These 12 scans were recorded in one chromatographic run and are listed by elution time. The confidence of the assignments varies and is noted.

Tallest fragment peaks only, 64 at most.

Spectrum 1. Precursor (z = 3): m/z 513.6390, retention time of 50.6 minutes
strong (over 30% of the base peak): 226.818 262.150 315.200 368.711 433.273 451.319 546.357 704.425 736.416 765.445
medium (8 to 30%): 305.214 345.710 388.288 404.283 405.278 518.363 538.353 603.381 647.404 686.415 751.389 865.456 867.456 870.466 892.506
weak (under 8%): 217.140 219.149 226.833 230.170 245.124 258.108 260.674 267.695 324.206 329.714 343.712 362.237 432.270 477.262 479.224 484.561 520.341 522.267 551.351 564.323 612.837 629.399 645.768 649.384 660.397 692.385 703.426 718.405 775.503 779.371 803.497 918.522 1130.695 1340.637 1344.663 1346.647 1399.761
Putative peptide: [TMTpro]-GAITGVDT[Dehydrated]SK[TMTpro] [0.65]; or [TMTpro]-GAITGVDTS[Dehydrated]K[TMTpro] [0.20]
Fragment annotation (best match):
451.319 y1
538.353 y2
736.416 y4
368.711 y4^2
892.506 y6
362.237 b1
433.273 b2
546.357 b3
647.404 b4
704.425 b5
803.497 b6
918.522 b7
520.341 y2-H2O
260.674 y2-H2O^2
603.381 y3-H2O
718.405 y4-H2O
629.399 b4-H2O
686.415 b5-H2O
405.278 a2
518.363 a3
775.503 a6
305.214 whole tag

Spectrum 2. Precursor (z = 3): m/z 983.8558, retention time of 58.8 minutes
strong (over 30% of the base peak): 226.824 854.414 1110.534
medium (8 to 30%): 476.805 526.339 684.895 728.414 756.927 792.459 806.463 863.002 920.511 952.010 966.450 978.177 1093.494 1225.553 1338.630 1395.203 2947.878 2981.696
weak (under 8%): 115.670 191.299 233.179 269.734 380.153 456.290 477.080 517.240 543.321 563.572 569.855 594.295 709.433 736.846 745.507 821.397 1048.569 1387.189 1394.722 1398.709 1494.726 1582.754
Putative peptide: [TMTpro]-GK[TMTpro]GTVSTESGVLN[Deamidated]QQPYGFNTR [0.99]
Formula: C116[13C]14H207N31[15N]4O42
Matched intensity: 53%
Cleavages seen: 11 of 21
Stretches of unproven order: G1-T4, T7-E8, P16-Y17, G18-R22
Fragment annotation:
594.295 y5
854.414 y7
1110.534 y9
1225.553 y10
1338.630 y11
1494.726 y13
476.805 b4^2
526.339 b5^2
569.855 b6^2
684.895 b8^2
728.414 b9^2
756.927 b10^2
806.463 b11^2
863.002 b12^2
920.511 b13^2
1048.569 b15^2
1093.494 y9-NH3
978.177 precursor-NH3^3
517.240 int QQPY

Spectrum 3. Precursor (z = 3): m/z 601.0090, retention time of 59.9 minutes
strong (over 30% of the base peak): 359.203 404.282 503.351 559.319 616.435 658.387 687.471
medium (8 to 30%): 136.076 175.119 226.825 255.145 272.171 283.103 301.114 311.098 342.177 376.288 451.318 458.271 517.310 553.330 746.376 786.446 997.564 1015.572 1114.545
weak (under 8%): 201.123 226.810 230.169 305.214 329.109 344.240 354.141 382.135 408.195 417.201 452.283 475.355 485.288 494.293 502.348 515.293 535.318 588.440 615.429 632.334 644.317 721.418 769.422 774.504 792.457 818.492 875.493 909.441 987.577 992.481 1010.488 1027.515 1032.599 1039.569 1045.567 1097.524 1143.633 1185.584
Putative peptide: [TMTpro]-VVLASN[Ammonia-loss]GSQVTVSPR [0.70]; or other [0.30]
Fragment annotation:
175.119 y1
272.171 y2
359.203 y3
458.271 y4
559.319 y5
658.387 y6
786.446 y7
1027.515 y10
1114.545 y11
1185.584 y12
404.282 b1
503.351 b2
616.435 b3
687.471 b4
774.504 b5
1015.572 b8
1143.633 b9
255.145 y2-NH3
342.177 y3-NH3
769.422 y7-NH3
1010.488 y10-NH3
1097.524 y11-NH3
997.564 b8-H2O
376.288 a1
475.355 a2
588.440 a3
987.577 a8
201.123 int VT
329.109 int SN[Ammonia-loss]GS
305.214 whole tag

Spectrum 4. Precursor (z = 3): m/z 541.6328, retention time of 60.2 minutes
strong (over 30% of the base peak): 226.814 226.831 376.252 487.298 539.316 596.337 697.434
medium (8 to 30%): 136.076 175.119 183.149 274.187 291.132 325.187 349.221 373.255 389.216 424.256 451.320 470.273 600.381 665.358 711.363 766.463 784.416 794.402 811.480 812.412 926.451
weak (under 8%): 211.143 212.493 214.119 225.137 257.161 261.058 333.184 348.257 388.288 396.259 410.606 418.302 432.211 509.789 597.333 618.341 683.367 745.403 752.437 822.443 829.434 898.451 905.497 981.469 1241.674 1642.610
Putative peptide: [TMTpro]-AYGST[Formyl]NPINVVR [0.80]; or [TMTpro]-AYGS[Formyl]TNPINVVR [0.10]
Fragment annotation (best match):
175.119 y1
274.187 y2
373.255 y3
487.298 y4
600.381 y5
697.434 y6
349.221 y6^2
811.480 y7
376.252 b1
539.316 b2
596.337 b3
683.367 b4
812.412 b5
926.451 b6
257.161 y2-NH3
470.273 y4-NH3
665.358 b4-H2O
794.402 b5-H2O
348.257 a1
784.416 a5
183.149 int PI-CO
211.143 int PI
214.119 int NV
325.187 int NPI
424.256 int PINV
136.076 imm(Y)

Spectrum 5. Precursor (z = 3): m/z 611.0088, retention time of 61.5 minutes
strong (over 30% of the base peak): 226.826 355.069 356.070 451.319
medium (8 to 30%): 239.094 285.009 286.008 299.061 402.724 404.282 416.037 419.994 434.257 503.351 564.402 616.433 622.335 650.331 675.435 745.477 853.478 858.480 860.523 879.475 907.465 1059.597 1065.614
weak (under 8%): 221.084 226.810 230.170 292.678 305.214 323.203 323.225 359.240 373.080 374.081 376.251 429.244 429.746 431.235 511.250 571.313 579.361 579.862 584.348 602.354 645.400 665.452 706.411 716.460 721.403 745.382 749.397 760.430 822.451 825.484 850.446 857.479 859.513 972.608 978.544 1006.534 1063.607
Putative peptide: [TMTpro]-T[Formyl]TDVTGVC[Carbamidomethyl]TLK[TMTpro] [0.80]; or [TMTpro]-TTDVT[Formyl]GVC[Carbamidomethyl]TLK[TMTpro] [0.05]; or other [0.15]
Protein: Elongation factor Tu (tuf, Q6MJ00)
Fragment annotation (best match):
451.319 y1
564.402 y2
665.452 y3
825.484 y4
434.257 b1
650.331 b3
749.397 b4
850.446 b5
907.465 b6
1006.534 b7
622.335 a3
721.403 a4
822.451 a5
879.475 a6
978.544 a7
305.214 whole tag

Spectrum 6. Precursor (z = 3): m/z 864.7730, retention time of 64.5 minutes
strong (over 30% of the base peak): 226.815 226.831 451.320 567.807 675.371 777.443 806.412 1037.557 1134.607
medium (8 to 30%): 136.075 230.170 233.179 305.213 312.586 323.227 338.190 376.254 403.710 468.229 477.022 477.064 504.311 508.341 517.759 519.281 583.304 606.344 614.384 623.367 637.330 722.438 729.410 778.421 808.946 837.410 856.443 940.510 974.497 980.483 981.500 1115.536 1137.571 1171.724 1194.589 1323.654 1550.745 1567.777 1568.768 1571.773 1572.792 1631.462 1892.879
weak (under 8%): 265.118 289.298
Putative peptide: [TMTpro]-AQGNMPAYGYTPPYTD[Dehydrated]GAK[TMTpro] [0.45]; or [TMTpro]-AQGNMPAYGYTPPYT[Dehydrated]DGAK[TMTpro] [0.40]; or other [0.15]
Fragment annotation (best match):
451.320 y1
777.443 y5
940.510 y6
1037.557 y7
519.281 y7^2
1134.607 y8
567.807 y8^2
376.254 b1
504.311 b2
675.371 b4
806.412 b5
974.497 b7
1137.571 b8
1194.589 b9
778.421 a5
265.118 int YT
136.075 imm(Y)
305.213 whole tag

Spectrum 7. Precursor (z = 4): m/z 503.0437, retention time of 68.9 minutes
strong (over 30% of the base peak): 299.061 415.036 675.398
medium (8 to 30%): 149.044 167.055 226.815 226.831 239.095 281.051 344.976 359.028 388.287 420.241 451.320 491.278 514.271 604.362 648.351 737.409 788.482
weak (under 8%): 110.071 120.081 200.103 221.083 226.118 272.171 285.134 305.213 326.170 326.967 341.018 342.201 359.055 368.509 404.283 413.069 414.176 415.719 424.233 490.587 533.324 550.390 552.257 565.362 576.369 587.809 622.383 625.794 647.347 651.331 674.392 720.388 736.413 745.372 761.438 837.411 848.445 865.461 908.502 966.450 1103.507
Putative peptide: [TMTpro]-ADIAIIATAQN[Deamidated]GNK[TMTpro] [0.90]
Formula: C75[13C]14H151N19[15N]4O28
Matched intensity: 23%
Cleavages seen: 9 of 13
Stretches of unproven order: A1-D2, I6-A9
Fragment annotation:
451.320 y1
565.362 y2
622.383 y3
737.409 y4
865.461 y5
491.278 b2
604.362 b3
675.398 b4
788.482 b5
720.388 y4-NH3
848.445 y5-NH3
576.369 a3
305.213 whole tag

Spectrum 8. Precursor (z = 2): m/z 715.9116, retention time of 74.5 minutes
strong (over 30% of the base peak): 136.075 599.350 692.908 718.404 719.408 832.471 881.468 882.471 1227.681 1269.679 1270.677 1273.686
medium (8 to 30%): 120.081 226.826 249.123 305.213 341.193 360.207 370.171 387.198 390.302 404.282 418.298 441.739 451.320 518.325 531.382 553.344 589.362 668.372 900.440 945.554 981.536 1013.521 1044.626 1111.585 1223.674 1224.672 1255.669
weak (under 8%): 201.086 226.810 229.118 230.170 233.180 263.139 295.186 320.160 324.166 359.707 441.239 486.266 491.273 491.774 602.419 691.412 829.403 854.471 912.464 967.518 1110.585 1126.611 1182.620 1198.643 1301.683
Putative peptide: [TMTpro]-LLADDIVPS[Formyl]R [0.85]; or other [0.15]
Formula: C57[13C]7H108N14[15N]2O20
Matched intensity: 22%
Cleavages seen: 6 of 9
Stretches of unproven order: P8-R10
Fragment annotation:
387.198 y3
486.266 y4
599.350 y5
829.403 y7
900.440 y8
1013.521 y9
418.298 b1
531.382 b2
602.419 b3
832.471 b5
945.554 b6
1044.626 b7
370.171 y3-NH3
390.302 a1
305.213 whole tag

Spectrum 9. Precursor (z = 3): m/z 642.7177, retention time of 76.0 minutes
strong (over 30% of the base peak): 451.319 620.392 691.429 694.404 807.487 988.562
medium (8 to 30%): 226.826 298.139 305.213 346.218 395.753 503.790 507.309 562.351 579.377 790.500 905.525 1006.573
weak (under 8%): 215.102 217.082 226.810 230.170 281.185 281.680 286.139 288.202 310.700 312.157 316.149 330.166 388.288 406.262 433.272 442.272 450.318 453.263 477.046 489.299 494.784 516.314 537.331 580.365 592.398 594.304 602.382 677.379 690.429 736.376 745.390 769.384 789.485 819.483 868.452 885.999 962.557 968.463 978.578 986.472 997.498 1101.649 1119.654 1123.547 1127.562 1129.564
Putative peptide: [TMTpro]-TTIAVDTIIN[Deamidated]QK[TMTpro] [0.80]; or [TMTpro]-TTIAVDTIINQ[Deamidated]K[TMTpro] [0.20]
Protein: ATP synthase subunit alpha (atpA, Q6MGM5)
Fragment annotation (best match):
451.319 y1
579.377 y2
694.404 y3
807.487 y4
406.262 b1
507.309 b2
620.392 b3
691.429 b4
790.500 b5
905.525 b6
1006.573 b7
1119.654 b8
562.351 y2-NH3
281.680 y2-NH3^2
677.379 y3-NH3
489.299 b2-H2O
602.382 b3-H2O
988.562 b7-H2O
1101.649 b8-H2O
592.398 a3
978.578 a7
215.102 int VD
217.082 int DT
286.139 int AVD
298.139 int VDT-H2O
312.157 int DTI-H2O
316.149 int VDT
330.166 int DTI
305.213 whole tag

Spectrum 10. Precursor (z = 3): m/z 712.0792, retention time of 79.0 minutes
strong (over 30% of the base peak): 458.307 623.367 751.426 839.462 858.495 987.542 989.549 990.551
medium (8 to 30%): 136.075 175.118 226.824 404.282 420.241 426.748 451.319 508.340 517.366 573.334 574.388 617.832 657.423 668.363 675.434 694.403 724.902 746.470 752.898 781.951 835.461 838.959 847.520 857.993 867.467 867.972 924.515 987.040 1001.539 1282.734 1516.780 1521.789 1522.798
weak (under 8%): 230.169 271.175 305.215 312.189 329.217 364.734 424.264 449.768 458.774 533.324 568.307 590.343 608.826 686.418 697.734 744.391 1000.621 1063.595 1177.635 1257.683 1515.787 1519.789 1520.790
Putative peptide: [TMTpro]-DLYRPGETVILN[Deamidated]GLLR [0.99]
Formula: C90[13C]7H161N23[15N]2O28
Matched intensity: 38%
Cleavages seen: 10 of 15
Stretches of unproven order: Y3-R4, P5-E7, T8-V9
Fragment annotation:
175.118 y1
458.307 y4
573.334 y5
686.418 y6
1282.734 y12
857.993 y15^2
420.241 b1
533.324 b2
426.748 b4^2
568.307 b7^2
668.363 b9^2
724.902 b10^2
838.959 b12^2
867.467 b13^2
271.175 y2-NH3
835.461 b4-NH3
136.075 imm(Y)
305.215 whole tag
839.462 b12^2+i
858.495 y15^2+i
867.972 b13^2+i

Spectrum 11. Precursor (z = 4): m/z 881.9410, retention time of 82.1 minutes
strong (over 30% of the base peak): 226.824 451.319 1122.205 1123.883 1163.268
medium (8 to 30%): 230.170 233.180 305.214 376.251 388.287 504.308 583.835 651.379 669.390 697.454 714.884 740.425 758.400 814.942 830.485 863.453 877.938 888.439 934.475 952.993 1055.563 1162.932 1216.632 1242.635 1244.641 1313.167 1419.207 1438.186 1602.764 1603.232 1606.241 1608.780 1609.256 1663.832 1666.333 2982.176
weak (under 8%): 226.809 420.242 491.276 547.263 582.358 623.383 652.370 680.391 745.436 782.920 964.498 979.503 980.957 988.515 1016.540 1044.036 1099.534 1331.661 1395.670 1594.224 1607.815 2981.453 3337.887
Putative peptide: [TMTpro]-AQFPDTPYIARPGNINAWDNEDFVK[TMTpro] with a calcium ion in place of two protons (+37.947 Da) (unlocalised) [0.40]; or other [0.60]
Fragment annotation:
451.319 y1
697.454 y3
547.263 y6^2
980.957 y14^2
1331.661 y20^2
376.251 b1
504.308 b2
651.379 b3
863.453 b5
964.498 b6
782.920 b11^2
1216.632 b19^2
623.383 a3
305.214 whole tag

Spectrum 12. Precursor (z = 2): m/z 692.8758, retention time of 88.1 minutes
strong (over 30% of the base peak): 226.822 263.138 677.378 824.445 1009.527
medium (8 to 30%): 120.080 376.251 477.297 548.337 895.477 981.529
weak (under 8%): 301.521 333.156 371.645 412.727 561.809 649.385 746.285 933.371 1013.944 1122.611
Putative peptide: [TMTpro]-ATAEFANLPF [0.99]
Formula: C59[13C]7H98N12[15N]2O18
Matched intensity: 76%
Cleavages seen: 8 of 9
Protein: Response regulatory domain-containing protein (B9G79_07165, A0A1Z3N7D6)
Termini: one end was not made by the enzyme
Stretches of unproven order: P9-F10
Fragment annotation:
263.138 y2
376.251 b1
477.297 b2
548.337 b3
677.378 b4
824.445 b5
895.477 b6
1009.527 b7
1122.611 b8
649.385 a4
981.529 a7
333.156 int FAN
120.080 imm(F)

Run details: The protease used was trypsin. Measured on Orbitrap Fusion Lumos.